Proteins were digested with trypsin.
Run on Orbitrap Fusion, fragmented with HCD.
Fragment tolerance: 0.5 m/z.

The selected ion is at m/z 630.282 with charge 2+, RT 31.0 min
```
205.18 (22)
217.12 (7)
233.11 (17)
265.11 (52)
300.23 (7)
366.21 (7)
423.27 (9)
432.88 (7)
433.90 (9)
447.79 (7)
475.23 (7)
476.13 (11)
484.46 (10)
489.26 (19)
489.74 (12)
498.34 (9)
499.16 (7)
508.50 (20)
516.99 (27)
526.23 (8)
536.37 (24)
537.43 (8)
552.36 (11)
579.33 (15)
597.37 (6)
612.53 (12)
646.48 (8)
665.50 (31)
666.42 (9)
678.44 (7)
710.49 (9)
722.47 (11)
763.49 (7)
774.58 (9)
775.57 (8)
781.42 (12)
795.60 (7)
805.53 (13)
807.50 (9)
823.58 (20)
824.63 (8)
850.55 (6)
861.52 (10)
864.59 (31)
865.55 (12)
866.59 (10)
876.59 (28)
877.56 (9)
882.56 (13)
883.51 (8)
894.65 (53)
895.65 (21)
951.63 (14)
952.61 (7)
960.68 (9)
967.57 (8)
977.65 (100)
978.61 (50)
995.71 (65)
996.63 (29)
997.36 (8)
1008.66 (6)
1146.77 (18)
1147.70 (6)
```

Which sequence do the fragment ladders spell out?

With m/z 630.282 and charge 2+, the precursor has a neutral mass of 1258.549 Da.

y ions read from the C-terminal end; the starting point is water plus a proton (19.018):
y2 265.11: +246.09 = a gap, perhaps D + M, or F + V, or M(+15.99) + V
y3 366.21: +101.10 = T
y(n) 861.52: +495.31 = a gap that this step does not resolve
y(n) 960.68: +99.16 = V
y(n) 1146.77: +186.09 = a gap, perhaps W, or A + D, or E + G, or S + V
From the last y ion to the whole peptide (MH+): 112.79 = L/I

b ions in order from the N-terminus, measured from a proton (1.007):
b(n) 300.23: +299.22 = a gap, perhaps L/I + W
b(n) 536.37: +236.14 = a gap, perhaps H + V
b(n) 665.50: +129.13 = E
b(n) 722.47: +56.97 = G
b(n) 823.58: +101.11 = T
b(n) 894.65: +71.07 = A
b(n) 995.71: +101.06 = T
MH+ - H2O - last b ion: 245.84 = a gap, perhaps D + M, or F + V, or M(+15.99) + V

The complement of y 861.52 lies 137.33 from b 536.37: H

These singly charged ions give only part of the sequence: L<186.09>VHEGTAT<246.09>. Each L may be isoleucine.

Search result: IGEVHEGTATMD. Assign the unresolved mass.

GE weighs 186.064, for the gap of 186.09.
MD weighs 246.067, for the gap of 246.09.
Peptide mass: 1258.550 Da (calculated).

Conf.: 99%
Annotation: y2 265.11, y3 366.21, y8 861.52, y9 960.68, y11 1146.77, b3 300.23, b5 536.37, b6 665.50, b7 722.47, b8 823.58, b9 894.65, b10 995.71, b8-H2O 805.53, b9-H2O 876.59, b10-H2O 977.65, a5 508.50, a8 795.60, b5 isotope 537.43, b6 isotope 666.42, b8 isotope 824.63, b9-H2O isotope 877.56, b9 isotope 895.65, b10-H2O isotope 978.61, b10 isotope 996.63, y11 isotope 1147.70